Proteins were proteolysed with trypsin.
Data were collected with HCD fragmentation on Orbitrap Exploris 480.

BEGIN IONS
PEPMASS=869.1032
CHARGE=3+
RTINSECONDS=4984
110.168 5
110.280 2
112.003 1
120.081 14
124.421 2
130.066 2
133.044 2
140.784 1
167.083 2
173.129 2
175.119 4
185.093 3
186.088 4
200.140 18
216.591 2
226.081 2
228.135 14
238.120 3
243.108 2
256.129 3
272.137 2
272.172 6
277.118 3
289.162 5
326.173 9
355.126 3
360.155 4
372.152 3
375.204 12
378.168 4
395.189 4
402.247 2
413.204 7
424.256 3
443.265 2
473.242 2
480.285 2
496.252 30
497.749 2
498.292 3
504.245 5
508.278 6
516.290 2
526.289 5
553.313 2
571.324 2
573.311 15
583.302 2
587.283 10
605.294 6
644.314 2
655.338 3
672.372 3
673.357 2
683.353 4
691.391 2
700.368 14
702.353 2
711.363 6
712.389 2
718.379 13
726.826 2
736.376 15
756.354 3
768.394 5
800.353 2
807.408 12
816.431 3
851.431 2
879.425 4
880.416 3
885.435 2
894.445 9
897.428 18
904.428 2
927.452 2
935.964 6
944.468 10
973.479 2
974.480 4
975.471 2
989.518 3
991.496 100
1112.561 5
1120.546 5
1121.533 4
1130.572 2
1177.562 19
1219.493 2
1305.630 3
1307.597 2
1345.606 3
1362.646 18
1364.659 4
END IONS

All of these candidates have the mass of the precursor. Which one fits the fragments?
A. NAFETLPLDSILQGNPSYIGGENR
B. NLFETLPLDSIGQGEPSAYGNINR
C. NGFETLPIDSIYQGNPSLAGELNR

B = NLFETLPLDSIGQGEPSAYGNINR. Matched b and y ions by option: 4 for A, 21 for B and 3 for C.

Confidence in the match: high, 99%
Ions assigned: 120.081 Imm-F; 167.083 internal-PS-H2O; 175.119 y1+; 185.093 internal-PS; 186.088 internal-GQ; 200.140 a2+; 228.135 b2+; 238.120 internal-PSA-H2O; 243.108 internal-GQG; 256.129 internal-PSA; 272.137 y2-NH3+; 277.118 internal-FE; 289.162 y2+; 326.173 internal-PLD; 360.155 internal-FET-H2O; 372.152 internal-GQGE; 375.204 b3+; 378.168 internal-FET; 402.247 y3+; 413.204 internal-PLDS; 496.252 y9++; 504.245 b4+; 516.290 y4+; 526.289 internal-PLDSI; 573.311 y5+; 587.283 b5-H2O+; 605.294 b5+; 644.314 y12-H2O++; 700.368 b6-H2O+; 718.379 b6+; 736.376 y6+; 807.408 y7+; 894.445 y8+; 944.468 y18++; 973.479 y9-H2O+; 974.480 y9-NH3+; 991.496 y9+; 1112.561 b10-H2O+; 1120.546 y10+; 1130.572 b10+; 1177.562 y11+; 1305.630 y12+; 1345.606 y13-NH3+; 1362.646 y13+